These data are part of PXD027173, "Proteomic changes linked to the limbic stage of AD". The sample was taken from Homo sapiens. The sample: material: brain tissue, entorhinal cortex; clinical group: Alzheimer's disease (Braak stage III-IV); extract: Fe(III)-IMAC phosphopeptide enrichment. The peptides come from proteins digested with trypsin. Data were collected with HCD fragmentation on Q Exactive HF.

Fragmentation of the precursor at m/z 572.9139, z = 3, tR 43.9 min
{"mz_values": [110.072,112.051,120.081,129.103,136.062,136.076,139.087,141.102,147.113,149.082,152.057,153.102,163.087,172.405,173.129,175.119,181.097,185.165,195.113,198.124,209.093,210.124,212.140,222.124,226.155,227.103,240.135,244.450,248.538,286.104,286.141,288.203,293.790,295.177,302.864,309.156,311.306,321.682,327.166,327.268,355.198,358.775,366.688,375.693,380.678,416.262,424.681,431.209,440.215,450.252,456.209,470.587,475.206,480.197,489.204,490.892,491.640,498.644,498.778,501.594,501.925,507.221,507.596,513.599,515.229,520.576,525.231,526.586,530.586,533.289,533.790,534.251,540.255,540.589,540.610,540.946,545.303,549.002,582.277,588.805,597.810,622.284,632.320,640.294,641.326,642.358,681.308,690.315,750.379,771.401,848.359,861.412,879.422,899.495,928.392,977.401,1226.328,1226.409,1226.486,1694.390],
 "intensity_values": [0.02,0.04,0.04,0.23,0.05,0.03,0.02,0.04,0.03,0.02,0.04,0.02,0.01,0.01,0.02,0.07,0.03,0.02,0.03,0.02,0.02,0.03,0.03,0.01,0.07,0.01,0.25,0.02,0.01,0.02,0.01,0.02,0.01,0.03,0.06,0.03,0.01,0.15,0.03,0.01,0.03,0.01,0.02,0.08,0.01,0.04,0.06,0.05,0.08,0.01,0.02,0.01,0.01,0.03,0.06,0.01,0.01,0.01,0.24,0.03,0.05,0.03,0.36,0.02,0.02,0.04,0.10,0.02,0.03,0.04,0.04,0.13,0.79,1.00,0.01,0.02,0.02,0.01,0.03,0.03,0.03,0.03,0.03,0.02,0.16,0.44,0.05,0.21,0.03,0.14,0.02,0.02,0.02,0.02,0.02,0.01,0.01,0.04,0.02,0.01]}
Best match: (+42.01)-S(+79.97)KSES(+79.97)PKEPEQLR
Assignment confidence: 95%
Runners-up: none
Theoretical neutral mass: 1715.7169 Da | Bond coverage: 10 of 12
Matched peaks: 175.119 y1 | 209.093 internal EP-H2O | 226.155 internal PK | 227.103 internal EP | 240.135 b2-H3PO4 | 288.203 y2 | 321.682 y5 2+ | 327.166 b3-H3PO4 | 355.198 internal PKE | 416.262 y3 | 424.681 b7-H3PO4 2+ | 450.252 y7 2+ | 456.209 b4-H3PO4 | 489.204 b8-H3PO4 2+ | 498.778 y8 2+ | 533.289 y9-H3PO4 2+ | 533.790 y9-H3PO4 2+ iso1 | 540.255 parent-H3PO4 3+ | 540.589 parent-H3PO4 3+ iso1 | 545.303 y4 | 582.277 y9 2+ | 597.810 y10-H3PO4 2+ | 641.326 y11-H3PO4 2+ | 642.358 y5 | 681.308 y11-H2O 2+ | 690.315 y11 2+ | 771.401 y6 | 848.359 b7-H3PO4 | 899.495 y7 | 977.401 b8-H3PO4